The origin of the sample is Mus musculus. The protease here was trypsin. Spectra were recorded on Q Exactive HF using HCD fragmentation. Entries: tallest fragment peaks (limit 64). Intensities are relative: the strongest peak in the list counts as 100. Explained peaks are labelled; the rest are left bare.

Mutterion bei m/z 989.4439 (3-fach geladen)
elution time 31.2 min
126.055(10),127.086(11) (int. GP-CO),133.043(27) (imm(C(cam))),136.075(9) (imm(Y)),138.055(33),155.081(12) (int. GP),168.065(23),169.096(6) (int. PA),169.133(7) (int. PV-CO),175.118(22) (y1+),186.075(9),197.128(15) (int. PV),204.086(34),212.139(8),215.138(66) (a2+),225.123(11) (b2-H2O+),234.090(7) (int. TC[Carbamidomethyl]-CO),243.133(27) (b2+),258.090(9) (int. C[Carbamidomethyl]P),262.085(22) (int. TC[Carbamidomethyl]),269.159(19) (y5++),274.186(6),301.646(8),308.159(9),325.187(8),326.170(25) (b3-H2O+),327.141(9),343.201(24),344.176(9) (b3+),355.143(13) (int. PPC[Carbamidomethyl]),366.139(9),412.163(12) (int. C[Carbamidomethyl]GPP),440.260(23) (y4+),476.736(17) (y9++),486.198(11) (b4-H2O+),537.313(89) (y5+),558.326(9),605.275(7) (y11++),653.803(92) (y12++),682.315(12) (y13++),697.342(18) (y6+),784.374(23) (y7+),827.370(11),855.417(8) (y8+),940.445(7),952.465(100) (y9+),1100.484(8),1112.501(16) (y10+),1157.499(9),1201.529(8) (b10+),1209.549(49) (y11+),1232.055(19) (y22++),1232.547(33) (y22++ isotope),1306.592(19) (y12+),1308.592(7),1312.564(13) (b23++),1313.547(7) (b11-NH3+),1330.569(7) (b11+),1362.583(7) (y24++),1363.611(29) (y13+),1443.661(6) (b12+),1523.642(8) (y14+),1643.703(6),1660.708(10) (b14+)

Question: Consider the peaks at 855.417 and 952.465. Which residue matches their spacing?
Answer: A gap of 97.048 fits proline (P), residue mass 97.053.

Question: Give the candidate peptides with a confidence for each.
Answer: EITC[Carbamidomethyl]PVNSHYELC[Carbamidomethyl]GPPC[Carbamidomethyl]PASC[Carbamidomethyl]PPPAR, probability 0.99

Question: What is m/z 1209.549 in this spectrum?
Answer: The m/z 1209.549 peak is y11+, meaning the last 11 residues (PCPASCPPPAR), charge 1+.

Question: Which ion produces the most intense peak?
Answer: At m/z 952.465: y9+, corresponding to the last 9 residues (PASCPPPAR), charge 1+.